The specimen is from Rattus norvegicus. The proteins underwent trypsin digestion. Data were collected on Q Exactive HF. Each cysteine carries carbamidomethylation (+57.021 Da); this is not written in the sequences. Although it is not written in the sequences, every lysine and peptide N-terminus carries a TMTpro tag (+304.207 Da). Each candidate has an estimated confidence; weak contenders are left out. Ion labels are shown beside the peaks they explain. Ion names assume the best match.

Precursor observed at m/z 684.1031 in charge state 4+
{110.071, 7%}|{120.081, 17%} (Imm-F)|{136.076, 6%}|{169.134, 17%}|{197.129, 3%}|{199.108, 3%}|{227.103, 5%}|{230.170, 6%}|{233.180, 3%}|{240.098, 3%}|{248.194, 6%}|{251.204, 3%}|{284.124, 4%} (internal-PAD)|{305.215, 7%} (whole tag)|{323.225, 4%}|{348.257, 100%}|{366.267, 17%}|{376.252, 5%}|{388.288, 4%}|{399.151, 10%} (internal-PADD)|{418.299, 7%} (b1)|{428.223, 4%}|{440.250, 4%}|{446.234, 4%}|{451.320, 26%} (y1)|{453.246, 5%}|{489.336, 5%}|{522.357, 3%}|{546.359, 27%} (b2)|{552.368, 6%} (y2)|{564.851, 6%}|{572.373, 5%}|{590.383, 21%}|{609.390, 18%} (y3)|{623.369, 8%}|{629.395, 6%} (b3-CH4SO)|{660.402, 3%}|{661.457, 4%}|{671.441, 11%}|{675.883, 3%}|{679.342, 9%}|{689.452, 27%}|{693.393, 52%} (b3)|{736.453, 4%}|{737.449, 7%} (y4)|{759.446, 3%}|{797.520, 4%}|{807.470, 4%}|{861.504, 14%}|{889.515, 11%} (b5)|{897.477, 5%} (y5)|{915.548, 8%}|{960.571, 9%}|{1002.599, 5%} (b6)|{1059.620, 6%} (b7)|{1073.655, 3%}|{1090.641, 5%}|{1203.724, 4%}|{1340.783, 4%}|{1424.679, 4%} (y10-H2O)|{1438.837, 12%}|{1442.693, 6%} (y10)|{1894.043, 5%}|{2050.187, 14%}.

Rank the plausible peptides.
LQM(ox)PVLGMTPADDFCQGTK
Assignment confidence: 99%
Other contenders: none found

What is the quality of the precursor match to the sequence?
From the calculated m/z, 684.1031, an error of 0.0 ppm follows.

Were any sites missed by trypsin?
No, none.

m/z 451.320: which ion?
m/z 451.320 = y1; the last residue (K), charge 1+.

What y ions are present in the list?
y1, y2, y3, y4, y5 and y10.